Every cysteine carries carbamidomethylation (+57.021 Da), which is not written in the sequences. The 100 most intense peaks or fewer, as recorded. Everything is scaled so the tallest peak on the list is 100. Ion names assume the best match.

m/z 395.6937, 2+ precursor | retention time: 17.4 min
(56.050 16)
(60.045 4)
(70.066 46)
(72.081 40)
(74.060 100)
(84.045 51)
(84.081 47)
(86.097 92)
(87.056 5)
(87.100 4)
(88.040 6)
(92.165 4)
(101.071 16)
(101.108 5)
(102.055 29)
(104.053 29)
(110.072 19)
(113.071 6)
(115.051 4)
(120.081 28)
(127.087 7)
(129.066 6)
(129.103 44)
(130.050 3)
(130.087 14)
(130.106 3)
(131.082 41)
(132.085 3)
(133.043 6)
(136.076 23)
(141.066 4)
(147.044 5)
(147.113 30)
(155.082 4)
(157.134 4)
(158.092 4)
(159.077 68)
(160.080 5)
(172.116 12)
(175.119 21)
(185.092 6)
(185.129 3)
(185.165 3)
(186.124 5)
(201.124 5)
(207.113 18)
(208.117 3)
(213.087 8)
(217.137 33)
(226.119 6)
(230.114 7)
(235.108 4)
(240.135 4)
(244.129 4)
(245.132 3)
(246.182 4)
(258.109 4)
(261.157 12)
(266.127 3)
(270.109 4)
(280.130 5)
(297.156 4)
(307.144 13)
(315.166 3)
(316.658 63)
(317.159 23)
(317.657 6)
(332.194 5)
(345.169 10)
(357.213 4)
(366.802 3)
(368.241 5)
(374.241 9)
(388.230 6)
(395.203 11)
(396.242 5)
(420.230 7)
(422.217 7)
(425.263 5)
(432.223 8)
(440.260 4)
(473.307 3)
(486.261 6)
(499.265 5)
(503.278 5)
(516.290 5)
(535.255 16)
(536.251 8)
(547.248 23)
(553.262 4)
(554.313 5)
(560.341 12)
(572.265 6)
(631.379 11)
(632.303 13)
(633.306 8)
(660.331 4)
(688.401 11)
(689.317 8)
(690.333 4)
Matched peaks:
- 147.113: y1
- 307.144: y2
- 420.230: y3
- 535.255: y4
- 632.303: y5
- 316.658: y5^2
- 345.169: y6^2
- 159.077: b2
- 129.103: y1-H2O
- 130.087: y1-NH3
- 141.066: b2-H2O
- 74.060: a1
- 131.082: a2
- 270.109: int(GPD)
- 70.066: imm. P
- 84.081: imm. K-NH3
- 86.097: imm. L/I
- 88.040: imm. D
- 101.108: imm. K
- 133.043: imm. C(cam)
- 87.100: imm. L/I+i
- 130.106: y1-H2O+i
- 132.085: a2+i
- 160.080: b2+i
- 317.159: y5^2+i
- 633.306: y5+i
Proposed peptides:
* TGPDLCK	very high, 99%
Elemental formula: C32H55N9O12S | Theoretical neutral mass: 789.3691 Da | Matched intensity: 49% | Bonds covered: 6 of 6 | Stretches of unproven order: none
Probable co-eluting peptide: TGASVLNK [z=2] - b3 230.114, y2 261.157, y3 374.241, y4 473.307, y5 560.341, y6 631.379, y7 688.401

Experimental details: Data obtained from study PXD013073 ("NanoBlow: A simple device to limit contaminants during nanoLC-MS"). The sample is from Mus musculus. Sample details: material: brain tryptic digest; dose: 100 ng peptide injected. Digestion: trypsin. Precursors were fragmented using HCD; instrument: Q Exactive.